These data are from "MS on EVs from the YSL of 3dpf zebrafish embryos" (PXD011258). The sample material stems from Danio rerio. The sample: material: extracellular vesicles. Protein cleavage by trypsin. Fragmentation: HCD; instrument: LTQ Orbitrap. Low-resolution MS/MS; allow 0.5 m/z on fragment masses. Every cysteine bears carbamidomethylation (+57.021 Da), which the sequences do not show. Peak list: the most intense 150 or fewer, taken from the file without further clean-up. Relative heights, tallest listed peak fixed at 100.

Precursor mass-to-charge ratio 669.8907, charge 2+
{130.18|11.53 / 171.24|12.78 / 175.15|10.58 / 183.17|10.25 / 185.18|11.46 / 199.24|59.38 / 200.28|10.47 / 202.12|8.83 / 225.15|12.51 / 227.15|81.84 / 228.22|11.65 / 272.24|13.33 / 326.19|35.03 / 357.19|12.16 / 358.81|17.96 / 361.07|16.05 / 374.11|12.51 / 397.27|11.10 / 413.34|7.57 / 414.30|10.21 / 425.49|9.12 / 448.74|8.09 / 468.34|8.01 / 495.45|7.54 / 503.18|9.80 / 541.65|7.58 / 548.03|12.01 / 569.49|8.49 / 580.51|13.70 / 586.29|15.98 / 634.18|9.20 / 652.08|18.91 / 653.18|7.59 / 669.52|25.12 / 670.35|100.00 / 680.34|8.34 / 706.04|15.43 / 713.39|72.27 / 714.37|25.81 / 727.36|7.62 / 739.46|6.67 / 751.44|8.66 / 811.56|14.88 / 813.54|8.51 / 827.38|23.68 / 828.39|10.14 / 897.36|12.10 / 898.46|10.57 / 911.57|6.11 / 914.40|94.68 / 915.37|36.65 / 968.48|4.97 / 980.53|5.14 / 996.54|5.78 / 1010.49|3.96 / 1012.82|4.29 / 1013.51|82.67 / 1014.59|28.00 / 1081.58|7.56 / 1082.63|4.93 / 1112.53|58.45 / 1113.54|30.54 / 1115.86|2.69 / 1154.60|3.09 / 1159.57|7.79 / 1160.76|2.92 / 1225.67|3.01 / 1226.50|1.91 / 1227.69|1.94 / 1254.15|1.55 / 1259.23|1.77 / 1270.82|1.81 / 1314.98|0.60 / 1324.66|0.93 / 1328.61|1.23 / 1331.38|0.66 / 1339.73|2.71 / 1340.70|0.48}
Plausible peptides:
* LLVVSNPLEQAR, probability 99%
PTMs: none | Elemental formula: C59H103N17O18 | Calculated monoisotopic mass: 1337.7667 Da | Protein: Alpha-mannosidase (man2a1, A0A0R4IVS5) | Residues: 651-662 | Precursor neutral mass: 1337.767 Da
Marked peaks:
mz,ion
175.15,y1
374.11,y3
503.18,y4
713.39,y6
827.38,y7
414.30,y7++
914.40,y8
1013.51,y9
1112.53,y10
1225.67,y11
227.15,b2
326.19,b3
897.36,y8-NH3
996.54,y9-NH3
199.24,a2
397.27,a4
357.19,y6++ or y3-NH3
714.37,y6 isotope
828.39,y7 isotope
915.37,y8 isotope
1014.59,y9 isotope
1113.54,y10 isotope
1226.50,y11 isotope